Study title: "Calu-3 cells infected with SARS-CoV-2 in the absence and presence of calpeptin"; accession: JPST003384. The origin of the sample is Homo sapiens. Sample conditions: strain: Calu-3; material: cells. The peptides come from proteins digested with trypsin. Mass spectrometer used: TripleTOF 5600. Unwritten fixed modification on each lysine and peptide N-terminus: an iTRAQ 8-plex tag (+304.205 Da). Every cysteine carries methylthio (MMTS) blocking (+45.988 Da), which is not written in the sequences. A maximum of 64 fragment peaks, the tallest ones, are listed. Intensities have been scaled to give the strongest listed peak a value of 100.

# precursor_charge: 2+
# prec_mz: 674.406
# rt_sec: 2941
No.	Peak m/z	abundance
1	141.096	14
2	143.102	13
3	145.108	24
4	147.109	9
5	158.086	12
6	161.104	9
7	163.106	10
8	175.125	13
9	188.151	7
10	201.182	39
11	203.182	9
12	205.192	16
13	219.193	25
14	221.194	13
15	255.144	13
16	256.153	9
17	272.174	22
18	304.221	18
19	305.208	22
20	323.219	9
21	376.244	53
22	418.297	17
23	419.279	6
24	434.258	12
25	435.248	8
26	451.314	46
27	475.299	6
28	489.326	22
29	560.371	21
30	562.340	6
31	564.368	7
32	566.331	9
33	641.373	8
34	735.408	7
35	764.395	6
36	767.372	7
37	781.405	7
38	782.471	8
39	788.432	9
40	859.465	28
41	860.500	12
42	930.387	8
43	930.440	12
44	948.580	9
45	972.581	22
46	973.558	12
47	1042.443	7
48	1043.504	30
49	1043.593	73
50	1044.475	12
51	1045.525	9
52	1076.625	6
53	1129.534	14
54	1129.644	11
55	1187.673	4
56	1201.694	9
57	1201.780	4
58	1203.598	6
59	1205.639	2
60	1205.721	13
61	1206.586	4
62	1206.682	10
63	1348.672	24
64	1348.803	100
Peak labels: 272.174 [y2 +PR]; 641.373 [y5 +LQQ]; 788.432 [y6 +F]; 859.465 [y7 +A]; 972.581 [y8 +I]; 376.244 [b1 +A]; 489.326 [b2 +I]; 560.371 [b3 +A]; 948.580 [b6 +FLQ]; 1076.625 [b7 +Q]; 255.144 [y2-NH3]; 305.208 [cleaved tag]
Putative peptide: AIAFLQQPR
Probability correct: 99%
Other candidates: nothing close
Formula: C55[13C]7H102N17[15N]O15; Theoretical neutral mass: 1346.7977 Da; Matched intensity: 23%; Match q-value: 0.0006; Precursor neutral mass: 1346.797 Da; Residues whose order the peaks leave open: L5-Q6, P8-R9